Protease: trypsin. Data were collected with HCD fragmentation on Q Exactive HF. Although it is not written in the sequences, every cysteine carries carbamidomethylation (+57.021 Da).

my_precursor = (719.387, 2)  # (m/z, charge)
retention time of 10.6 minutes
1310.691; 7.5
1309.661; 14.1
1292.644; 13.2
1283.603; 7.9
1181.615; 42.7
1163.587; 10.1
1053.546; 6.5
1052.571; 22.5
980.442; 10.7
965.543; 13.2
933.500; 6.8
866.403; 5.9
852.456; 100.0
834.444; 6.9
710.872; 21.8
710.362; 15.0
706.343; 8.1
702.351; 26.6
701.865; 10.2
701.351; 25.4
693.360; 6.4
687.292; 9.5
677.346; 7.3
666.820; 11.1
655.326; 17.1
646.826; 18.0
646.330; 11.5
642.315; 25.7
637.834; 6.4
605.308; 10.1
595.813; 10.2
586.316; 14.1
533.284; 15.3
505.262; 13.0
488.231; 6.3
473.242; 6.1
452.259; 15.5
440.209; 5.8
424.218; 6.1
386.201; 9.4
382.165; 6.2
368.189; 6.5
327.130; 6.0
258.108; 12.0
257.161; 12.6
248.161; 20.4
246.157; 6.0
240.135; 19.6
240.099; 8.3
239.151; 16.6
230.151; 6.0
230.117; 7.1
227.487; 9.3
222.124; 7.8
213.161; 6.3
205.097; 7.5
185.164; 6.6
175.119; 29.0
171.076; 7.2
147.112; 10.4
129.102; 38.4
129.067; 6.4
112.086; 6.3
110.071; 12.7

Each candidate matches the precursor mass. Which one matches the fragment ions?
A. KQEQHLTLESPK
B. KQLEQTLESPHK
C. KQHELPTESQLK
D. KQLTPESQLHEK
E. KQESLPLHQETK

Answer: E
b and y ions matched: 7 for A, 5 for B, 6 for C, 5 for D and 16 for E.

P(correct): 0.99
Peak annotations: y7 (852.46); y10 (1181.62); y1-H2O (129.10); y5 (642.32); y9 (1052.57); precursor-NH3^2+ (710.87); y2 (248.16); b2-NH3 (240.14); y11-NH3^2+ (646.83); b2-H2O (239.15); y11 (1309.66); b5 (586.32); y8 (965.54); y11-NH3 (1292.64); y4 (505.26); imm(H) (110.07); b2 (257.16); int QE (258.11); b11^2+ (646.33); y1 (147.11); b10^2+ (595.81); y10-H2O (1163.59); b3 (386.20); int QE-H2O (240.10); y7-H2O (834.44); b8 (933.50); b3-H2O (368.19); b11-NH3^2+ (637.83); y4-NH3 (488.23); b4 (473.24); y2-H2O (230.15)